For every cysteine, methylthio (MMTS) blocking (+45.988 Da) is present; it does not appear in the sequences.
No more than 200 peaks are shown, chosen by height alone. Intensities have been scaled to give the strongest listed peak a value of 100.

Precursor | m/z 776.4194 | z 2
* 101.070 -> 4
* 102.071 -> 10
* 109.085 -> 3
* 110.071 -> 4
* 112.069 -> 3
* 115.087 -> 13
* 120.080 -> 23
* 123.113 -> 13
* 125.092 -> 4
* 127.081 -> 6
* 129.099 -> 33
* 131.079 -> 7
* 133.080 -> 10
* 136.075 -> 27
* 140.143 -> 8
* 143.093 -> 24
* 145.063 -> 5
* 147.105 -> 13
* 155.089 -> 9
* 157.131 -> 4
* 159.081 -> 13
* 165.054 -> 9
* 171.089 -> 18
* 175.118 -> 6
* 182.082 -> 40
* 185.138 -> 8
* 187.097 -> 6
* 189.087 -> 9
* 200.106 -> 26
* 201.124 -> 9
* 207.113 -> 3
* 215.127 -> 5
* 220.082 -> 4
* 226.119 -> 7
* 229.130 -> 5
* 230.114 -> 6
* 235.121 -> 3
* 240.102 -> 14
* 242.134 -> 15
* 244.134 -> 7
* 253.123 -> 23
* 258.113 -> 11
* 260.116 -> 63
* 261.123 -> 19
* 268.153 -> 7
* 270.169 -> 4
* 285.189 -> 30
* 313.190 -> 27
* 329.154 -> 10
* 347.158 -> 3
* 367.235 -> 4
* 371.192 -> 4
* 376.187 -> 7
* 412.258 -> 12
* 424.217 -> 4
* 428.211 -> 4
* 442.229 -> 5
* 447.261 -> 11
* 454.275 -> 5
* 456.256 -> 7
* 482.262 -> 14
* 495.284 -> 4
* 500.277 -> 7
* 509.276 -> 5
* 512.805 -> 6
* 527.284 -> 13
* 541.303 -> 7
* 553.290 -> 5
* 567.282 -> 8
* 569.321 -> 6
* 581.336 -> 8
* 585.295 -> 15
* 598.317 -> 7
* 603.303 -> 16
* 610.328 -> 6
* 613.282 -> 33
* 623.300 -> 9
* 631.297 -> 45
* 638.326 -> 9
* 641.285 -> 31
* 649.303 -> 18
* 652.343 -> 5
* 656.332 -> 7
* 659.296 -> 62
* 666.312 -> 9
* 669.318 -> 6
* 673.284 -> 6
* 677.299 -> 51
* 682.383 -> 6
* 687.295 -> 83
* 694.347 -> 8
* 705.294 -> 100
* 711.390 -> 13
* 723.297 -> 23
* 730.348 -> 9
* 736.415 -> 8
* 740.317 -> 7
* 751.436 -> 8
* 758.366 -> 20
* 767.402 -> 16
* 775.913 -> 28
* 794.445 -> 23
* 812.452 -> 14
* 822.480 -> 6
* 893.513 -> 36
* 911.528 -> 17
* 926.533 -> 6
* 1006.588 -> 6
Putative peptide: AAGLVDIATVLSTSAY - near certain, 99%
PTMs: none
Calculated monoisotopic mass: 1550.8192 Da
Mass error: +3.3 ppm
Matched intensity: 20%
Cleavages seen: 8 of 15
Protein match: ATP phosphoribosyltransferase (HIS1, P00498)
Location: 180-195
Interpreted peaks: a2 at 115.09, imm Y at 136.08, y1 at 182.08, b3 at 200.11, y2 at 253.12, b4 at 313.19, STSA internal at 347.16, b5 at 412.26, b6-H2O at 509.28, b6 at 527.28, y6-H2O at 623.30, parent-H2O 2+ at 767.40, b9-H2O at 794.45, b9 at 812.45, b10-H2O at 893.51, b10 at 911.53, b11-H2O at 1006.59

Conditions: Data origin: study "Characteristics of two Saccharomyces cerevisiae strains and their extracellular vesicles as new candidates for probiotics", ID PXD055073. The material is from Saccharomyces cerevisiae. Dried EV pellets were lysed in SDS/TCEP, alkylated with MMTS, processed by SP3 and digested with trypsin. Peptides ran on an Evosep One with an 88-min C18 gradient and an Orbitrap Exploris 480, positive-mode DDA with HCD. Experimental condition: material: extracellular vesicles. Protein digestion was performed with trypsin.